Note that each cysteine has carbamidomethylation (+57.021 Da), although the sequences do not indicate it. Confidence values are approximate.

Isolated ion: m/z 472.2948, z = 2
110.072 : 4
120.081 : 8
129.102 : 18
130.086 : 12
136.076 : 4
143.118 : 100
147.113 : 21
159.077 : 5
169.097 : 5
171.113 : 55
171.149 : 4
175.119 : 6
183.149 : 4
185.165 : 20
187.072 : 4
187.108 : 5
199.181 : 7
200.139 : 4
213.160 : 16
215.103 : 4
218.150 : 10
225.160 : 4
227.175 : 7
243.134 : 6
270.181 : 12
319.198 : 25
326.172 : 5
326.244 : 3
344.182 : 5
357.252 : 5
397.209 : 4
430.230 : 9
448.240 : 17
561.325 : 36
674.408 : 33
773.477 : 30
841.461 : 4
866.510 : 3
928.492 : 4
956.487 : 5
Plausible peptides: {"AVVLIETAK": "high, 99%"}
Molecular formula: C43H78N10O13
Theoretical neutral mass: 942.5750 Da
Matched intensity: 84%
Backbone bonds with an ion: 7 of 8
Stretches of unproven order: A1-V2
Peak annotations:
  129.102 y1-H2O
  130.086 y1-NH3
  143.118 a2
  147.113 y1
  171.113 b2
  185.165 internal VL-CO
  199.181 internal LI-CO
  200.139 y2-H2O
  213.160 internal VL
  218.150 y2
  227.175 internal LI
  243.134 internal IE
  270.181 b3
  319.198 y3
  326.172 internal IET-H2O
  326.244 internal VLI
  344.182 internal IET
  430.230 y4-H2O
  448.240 y4
  561.325 y5
  674.408 y6
  773.477 y7

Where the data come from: Organisms in this study: Spodoptera frugiperda and Trichoplusia ni. Experimental condition: strain: Sf21; material: cells; extract: tryptic peptides, high pH reversed-phase prefractionated; method: MaxQuant Andromeda peak list, HCD FTMS. The protein sample was treated with trypsin for digestion. These are deconvoluted peaks, so an ion of higher charge, the precursor included, can appear at its 1+ m/z.